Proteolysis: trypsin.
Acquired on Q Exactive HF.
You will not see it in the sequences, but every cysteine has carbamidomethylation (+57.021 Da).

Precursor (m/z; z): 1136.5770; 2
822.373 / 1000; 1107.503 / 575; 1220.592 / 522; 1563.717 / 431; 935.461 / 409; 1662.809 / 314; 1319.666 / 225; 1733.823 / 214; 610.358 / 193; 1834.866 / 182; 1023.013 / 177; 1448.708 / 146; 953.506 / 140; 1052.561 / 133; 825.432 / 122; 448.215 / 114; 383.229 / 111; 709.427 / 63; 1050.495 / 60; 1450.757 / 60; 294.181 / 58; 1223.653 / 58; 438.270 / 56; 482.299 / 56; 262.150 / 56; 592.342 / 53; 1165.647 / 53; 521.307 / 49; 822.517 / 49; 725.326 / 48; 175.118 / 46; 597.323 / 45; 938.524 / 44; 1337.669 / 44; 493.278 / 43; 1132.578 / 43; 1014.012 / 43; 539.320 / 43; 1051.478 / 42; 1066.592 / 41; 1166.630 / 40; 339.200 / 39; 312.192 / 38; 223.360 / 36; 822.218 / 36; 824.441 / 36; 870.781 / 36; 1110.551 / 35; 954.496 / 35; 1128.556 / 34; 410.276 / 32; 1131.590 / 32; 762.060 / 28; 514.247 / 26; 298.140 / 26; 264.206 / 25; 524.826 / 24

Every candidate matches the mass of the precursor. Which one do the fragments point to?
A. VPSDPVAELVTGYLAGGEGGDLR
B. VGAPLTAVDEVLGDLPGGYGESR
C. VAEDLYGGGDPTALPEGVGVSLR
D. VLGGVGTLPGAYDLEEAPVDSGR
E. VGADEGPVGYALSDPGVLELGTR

Which one? B, VGAPLTAVDEVLGDLPGGYGESR. b and y ions matched in the spectrum: 1 for A, 26 for B, 1 for C, 1 for D and 2 for E.

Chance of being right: 99%
Peak annotations:
- y1, 175.12
- y2, 262.15
- PLT-H2O internal, 294.18
- PLT internal, 312.19
- GAPL internal, 339.20
- APLT internal, 383.23
- a5, 410.28
- b5, 438.27
- y4, 448.22
- PLTAV internal, 482.30
- b6-H2O, 521.31
- b6, 539.32
- b7-H2O, 592.34
- PLTAVD internal, 597.32
- b7, 610.36
- b8, 709.43
- y7, 725.33
- y8, 822.37
- b9, 824.44
- y9, 935.46
- b10, 953.51
- y20-H2O^2, 1014.01
- y20^2, 1023.01
- y10, 1050.50
- b11, 1052.56
- y11, 1107.50
- b12, 1165.65
- y12, 1220.59
- y13, 1319.67
- b14, 1337.67
- y14, 1448.71
- b15, 1450.76
- y15, 1563.72
- y16, 1662.81
- y17, 1733.82
- y18, 1834.87